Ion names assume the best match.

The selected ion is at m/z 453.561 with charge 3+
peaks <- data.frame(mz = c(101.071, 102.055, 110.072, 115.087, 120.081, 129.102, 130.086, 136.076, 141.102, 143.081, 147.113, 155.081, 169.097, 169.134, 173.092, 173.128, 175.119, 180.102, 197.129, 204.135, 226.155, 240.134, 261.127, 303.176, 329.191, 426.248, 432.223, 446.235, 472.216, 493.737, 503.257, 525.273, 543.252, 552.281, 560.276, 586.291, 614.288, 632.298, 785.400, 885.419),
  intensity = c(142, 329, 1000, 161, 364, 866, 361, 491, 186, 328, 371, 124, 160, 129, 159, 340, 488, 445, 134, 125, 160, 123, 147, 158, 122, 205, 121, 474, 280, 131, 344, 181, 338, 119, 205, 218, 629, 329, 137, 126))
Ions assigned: y1 = 175.119 | y2 = 303.176 | y3 = 432.223 | y4 = 503.257 | y5 = 632.298 | b4 = 472.216 | b5 = 543.252 | b6 = 614.288 | a3 = 329.191 | a6 = 586.291 | imm Q = 101.071 | imm E = 102.055
Peptide candidates: {"RAEDAALEAEQR": 0.99}
Chemical formula: C54H91N19O22 | Share of listed intensity explained: 31% | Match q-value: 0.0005

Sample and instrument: organism=Drosophila melanogaster. Digestion protease: trypsin. Spectra from Q Exactive, fragmentation method HCD.